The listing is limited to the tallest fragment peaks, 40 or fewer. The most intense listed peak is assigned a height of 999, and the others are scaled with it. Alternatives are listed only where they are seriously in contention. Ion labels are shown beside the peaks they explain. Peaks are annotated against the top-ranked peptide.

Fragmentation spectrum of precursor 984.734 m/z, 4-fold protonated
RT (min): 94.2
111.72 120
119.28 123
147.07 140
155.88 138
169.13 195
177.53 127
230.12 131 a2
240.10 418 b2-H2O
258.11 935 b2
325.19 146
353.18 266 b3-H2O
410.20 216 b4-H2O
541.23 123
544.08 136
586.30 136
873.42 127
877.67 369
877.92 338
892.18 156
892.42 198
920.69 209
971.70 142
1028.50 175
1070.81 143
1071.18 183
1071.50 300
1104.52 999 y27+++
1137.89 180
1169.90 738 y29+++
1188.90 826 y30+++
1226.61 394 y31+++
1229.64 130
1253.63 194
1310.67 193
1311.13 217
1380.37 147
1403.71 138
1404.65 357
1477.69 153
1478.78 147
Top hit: EQLGPVTQEFWDNLEKETEGLRQEMSKDLEEVK with an M+1 precursor
Conf.: very weak
Other possibilities: EQLGPVTQEFWDN(deam)LEKETEGLRQEMSKDLEEVK, very weak; EQLGPVTQEFWDNLEKETEGLRQ(deam)EMSKDLEEVK, very weak
Observed mass: 3934.907 Da (M+1 peak)

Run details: Derived from Homo sapiens. Peptides were generated by digestion with trypsin. Fragmentation by HCD.